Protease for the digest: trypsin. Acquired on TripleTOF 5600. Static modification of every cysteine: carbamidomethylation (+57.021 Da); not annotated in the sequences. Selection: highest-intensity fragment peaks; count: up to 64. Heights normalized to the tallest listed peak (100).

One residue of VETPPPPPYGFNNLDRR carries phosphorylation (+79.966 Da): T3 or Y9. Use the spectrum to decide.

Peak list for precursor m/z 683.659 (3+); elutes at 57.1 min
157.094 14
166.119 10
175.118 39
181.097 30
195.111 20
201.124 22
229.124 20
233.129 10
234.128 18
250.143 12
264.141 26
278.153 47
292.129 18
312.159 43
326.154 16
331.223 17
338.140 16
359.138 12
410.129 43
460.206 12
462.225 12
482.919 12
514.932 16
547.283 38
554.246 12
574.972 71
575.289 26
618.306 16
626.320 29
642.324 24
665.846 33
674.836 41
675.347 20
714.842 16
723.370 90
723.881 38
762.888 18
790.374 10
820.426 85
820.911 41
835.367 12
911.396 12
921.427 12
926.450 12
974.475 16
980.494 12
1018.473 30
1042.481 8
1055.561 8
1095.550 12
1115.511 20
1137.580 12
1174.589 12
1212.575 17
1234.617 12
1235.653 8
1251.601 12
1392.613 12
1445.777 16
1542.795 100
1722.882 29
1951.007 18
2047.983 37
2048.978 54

Site assignment: T3 (VET[Phospho]PPPPPYGFNNLDRR). There is a fit between y12^2+ at 723.370, y14^2+ at 820.426 and y13 at 1542.795 and T3, and none between y12^2+ at 723.370, y14^2+ at 820.426 and y13 at 1542.795 and Y9.

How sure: firm
Interpreted peaks: 1542.795 (y13), 723.370 (y12^2+), 820.426 (y14^2+), 2048.978 (precursor), 410.129 (b3), 312.159 (b3-H3PO4), 674.836 (y11^2+), 175.118 (y1), 547.283 (y14^3+), 665.846 (y11-H2O^2+), 626.320 (y10^2+), 1722.882 (y15-H3PO4), 201.124 (a2), 195.111 (int(PP)), 762.888 (y13-H2O^2+), 331.223 (y2), 714.842 (y12-NH3^2+), 974.475 (y8-NH3), 926.450 (y16-H3PO4^2+), 1234.617 (y10-NH3), 1251.601 (y10)